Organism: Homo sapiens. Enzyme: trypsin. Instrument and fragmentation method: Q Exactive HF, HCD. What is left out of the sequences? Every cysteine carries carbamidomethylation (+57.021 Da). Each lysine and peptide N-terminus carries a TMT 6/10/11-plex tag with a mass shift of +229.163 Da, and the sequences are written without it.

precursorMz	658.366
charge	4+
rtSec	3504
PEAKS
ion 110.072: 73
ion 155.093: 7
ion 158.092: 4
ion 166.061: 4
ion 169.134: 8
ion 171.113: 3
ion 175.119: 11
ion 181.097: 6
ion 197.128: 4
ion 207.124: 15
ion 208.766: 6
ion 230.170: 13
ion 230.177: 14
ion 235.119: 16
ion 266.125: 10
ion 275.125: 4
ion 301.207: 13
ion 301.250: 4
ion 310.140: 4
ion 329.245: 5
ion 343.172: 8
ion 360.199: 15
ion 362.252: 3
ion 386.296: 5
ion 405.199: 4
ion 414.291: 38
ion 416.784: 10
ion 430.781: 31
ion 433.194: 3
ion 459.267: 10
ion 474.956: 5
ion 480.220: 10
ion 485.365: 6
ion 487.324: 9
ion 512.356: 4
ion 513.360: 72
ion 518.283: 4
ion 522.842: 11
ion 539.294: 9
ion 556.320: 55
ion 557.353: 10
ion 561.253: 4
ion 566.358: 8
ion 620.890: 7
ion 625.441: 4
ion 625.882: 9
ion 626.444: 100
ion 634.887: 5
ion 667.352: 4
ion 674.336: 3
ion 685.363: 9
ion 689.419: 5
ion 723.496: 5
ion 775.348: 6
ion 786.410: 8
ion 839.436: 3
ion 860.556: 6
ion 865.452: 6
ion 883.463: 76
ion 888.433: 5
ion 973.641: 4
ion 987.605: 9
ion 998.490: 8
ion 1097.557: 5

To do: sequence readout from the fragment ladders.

The neutral mass is 2629.435 Da for the 4+ precursor at m/z 658.366.

y-ion series, C-terminus onward, starting at 19.018 (water plus a proton):
y1 175.119: +156.101 = R
y? 360.199: +185.080 = maybe A + N, or G + Q; order not shown
y? 459.267: +99.068 = V
y? 556.320: +97.053 = P
y? 685.363: +129.043 = E
y? 786.410: +101.047 = T
y? 883.463: +97.053 = P
y? 998.490: +115.027 = D
y? 1097.557: +99.067 = V
What is left from the last y ion to MH+: 1532.89 = an unread stretch

b series, read from the N-terminus, beginning at a proton (1.007):
b1 301.207: +300.200 = A with the terminal +229.16
b2 414.291: +113.084 = L/I
b3 513.360: +99.069 = V
b4 626.444: +113.084 = L/I
b5 723.496: +97.052 = P
b6 860.556: +137.060 = H
b7 973.641: +113.085 = L/I

Given the precursor mass, the b ion at 973.641 and the y ion at 1097.557 break bonds that are 560.25 apart: an unread stretch

Result: ALVLPHL[gap 560.25]VDPTEPV[gap 185.080]R, incomplete where a mass is shown. Read L as L or I.

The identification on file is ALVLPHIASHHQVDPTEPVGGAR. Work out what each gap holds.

560.25: ASHHQ, 560.246 by calculation
185.080: GGA, 185.080 by calculation
Whole peptide: calculated 2629.429 Da, measured 2629.435.

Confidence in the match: 99%
Assigned peaks: {"y1+ +R": 175.119, "y4+ +GGA": 360.199, "y5+ +V": 459.267, "y6+ +P": 556.320, "y7+ +E": 685.363, "y8+ +T": 786.410, "y9+ +P": 883.463, "y10+ +D": 998.490, "y11+ +V": 1097.557, "b1+ +A": 301.207, "b2+ +L": 414.291, "b3+ +V": 513.360, "b4+ +L": 626.444, "b5+ +P": 723.496, "b6+ +H": 860.556, "b6++": 430.781, "b7+ +I": 973.641, "b7++": 487.324, "b8++ +A": 522.842, "b9++ +S": 566.358, "b10++ +H": 634.887, "y1-NH3+": 158.092, "y4-NH3+": 343.172, "y6-NH3+": 539.294, "y7-H2O+": 667.352, "y9-H2O+": 865.452, "b9-H2O++": 557.353, "b10-H2O++": 625.882, "a2+": 386.296, "a3+": 485.365, "internal-PV-CO": 169.134, "internal-PV": 197.128, "internal-PH-CO": 207.124, "internal-PH": 235.119, "internal-HQ": 266.125, "internal-HH": 275.125, "internal-ASHH": 433.194, "internal-HQVD": 480.220, "H immonium": 110.072, "cleaved tag": 230.170}